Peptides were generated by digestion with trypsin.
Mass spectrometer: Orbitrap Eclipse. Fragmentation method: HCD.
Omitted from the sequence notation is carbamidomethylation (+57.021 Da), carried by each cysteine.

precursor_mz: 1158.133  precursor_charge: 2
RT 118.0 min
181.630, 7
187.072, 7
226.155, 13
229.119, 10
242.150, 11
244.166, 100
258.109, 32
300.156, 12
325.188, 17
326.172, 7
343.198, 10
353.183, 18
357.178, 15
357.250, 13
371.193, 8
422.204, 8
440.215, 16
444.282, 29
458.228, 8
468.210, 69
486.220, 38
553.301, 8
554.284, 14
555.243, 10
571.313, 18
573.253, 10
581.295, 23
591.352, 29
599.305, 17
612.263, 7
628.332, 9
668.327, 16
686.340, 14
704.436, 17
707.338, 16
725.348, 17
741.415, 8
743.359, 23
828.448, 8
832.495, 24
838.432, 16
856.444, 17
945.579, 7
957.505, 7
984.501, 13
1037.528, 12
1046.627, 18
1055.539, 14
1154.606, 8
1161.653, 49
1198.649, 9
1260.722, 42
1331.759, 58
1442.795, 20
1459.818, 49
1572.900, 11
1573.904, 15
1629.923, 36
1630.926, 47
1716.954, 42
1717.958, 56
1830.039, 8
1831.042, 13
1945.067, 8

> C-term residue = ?
Lysine, i.e. K.

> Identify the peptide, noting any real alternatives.
EGALDLSGLQAVDTIQLFSIPK
Certainty: 99%

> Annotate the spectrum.
187.072 = b2, 226.155 = y2-H2O, 229.119 = internal-LD, 242.150 = internal-LQ, 244.166 = y2, 258.109 = b3, 300.156 = internal-ALD, 343.198 = a4, 353.183 = b4-H2O, 357.178 = internal-GALD, 357.250 = y3, 371.193 = b4, 444.282 = y4, 458.228 = a5, 468.210 = b5-H2O, 486.220 = b5, 571.313 = a6, 581.295 = b6-H2O, 591.352 = y5, 599.305 = b6, 668.327 = b7-H2O, 686.340 = b7, 704.436 = y6, 725.348 = b8-H2O, 743.359 = b8, 828.448 = a9, 832.495 = y7, 838.432 = b9-H2O, 856.444 = b9, 945.579 = y8, 984.501 = b10, 1037.528 = b11-H2O, 1046.627 = y9, 1055.539 = b11, 1154.606 = b12, 1161.653 = y10, 1260.722 = y11, 1331.759 = y12, 1442.795 = y13-NH3, 1459.818 = y13, 1572.900 = y14, 1573.904 = y14 isotope, 1629.923 = y15, 1630.926 = y15 isotope, 1716.954 = y16, 1717.958 = y16 isotope, 1830.039 = y17, 1831.042 = y17 isotope, 1945.067 = y18

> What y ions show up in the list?
y2, y3, y4, y5, y6, y7, y8, y9, y10, y11, y12, y13, y14, y15, y16, y17 and y18.

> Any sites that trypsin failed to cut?
No site was missed.

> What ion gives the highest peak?
The m/z 244.166 peak is y2, meaning the last 2 residues (PK), charge 1+.